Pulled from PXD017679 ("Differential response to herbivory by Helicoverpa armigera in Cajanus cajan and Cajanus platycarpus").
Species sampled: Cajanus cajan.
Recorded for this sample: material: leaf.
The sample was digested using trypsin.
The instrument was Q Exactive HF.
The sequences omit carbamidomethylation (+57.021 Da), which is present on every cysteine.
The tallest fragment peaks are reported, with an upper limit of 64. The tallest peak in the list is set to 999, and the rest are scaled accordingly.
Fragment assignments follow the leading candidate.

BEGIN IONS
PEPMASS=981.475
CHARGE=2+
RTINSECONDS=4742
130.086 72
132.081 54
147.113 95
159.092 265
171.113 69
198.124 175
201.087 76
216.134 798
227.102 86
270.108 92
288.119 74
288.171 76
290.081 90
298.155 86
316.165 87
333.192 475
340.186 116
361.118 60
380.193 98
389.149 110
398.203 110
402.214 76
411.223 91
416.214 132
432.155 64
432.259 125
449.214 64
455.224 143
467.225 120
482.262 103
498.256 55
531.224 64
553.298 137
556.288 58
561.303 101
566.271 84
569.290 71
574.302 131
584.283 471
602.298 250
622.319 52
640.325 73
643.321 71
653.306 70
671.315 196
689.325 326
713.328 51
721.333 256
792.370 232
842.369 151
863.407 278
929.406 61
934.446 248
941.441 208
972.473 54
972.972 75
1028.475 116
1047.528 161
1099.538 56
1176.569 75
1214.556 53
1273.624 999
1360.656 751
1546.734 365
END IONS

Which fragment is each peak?
y1 = 147.113; y2 = 333.192; y3 = 432.259; y4 = 561.303; y5 = 721.333; y6 = 792.370; y7 = 863.407; y8 = 934.446; y9 = 1047.528; y10 = 1176.569; y11 = 1273.624; y12 = 1360.656; y13 = 1546.734; b2 = 201.087; b3 = 288.119; b4 = 416.214; b5 = 602.298; b6 = 689.325; b10 = 1099.538; y1-NH3 = 130.086; y2-NH3 = 316.165; b3-H2O = 270.108; b4-H2O = 398.203; b5-H2O = 584.283; b6-H2O = 671.315; a5 = 574.302; precursor-H2O 2+ = 972.473; int(SK-H2O) = 198.124; int(SK) = 216.134; int(PE) = 227.102; int(CE) = 290.081; int(PEL) = 340.186; int(ACE) = 361.118; int(CEV) = 389.149; int(SKW) = 402.214; int(PELA) = 411.223; int(AACE) = 432.155; int(PELAA) = 482.262; int(PELAAA) = 553.298; imm(W) = 159.092; precursor-H2O 2+ iso1 = 972.972

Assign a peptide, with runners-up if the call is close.
EASKWSPELAAACEVWK (confident)

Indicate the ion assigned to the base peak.
The ion y11 gives the peak at m/z 1273.624; it corresponds to the last 11 residues (PELAAACEVWK), charge 1+.

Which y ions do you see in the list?
y1, y2, y3, y4, y5, y6, y7, y8, y9, y10, y11, y12 and y13.

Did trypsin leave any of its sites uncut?
missed=1; after K4.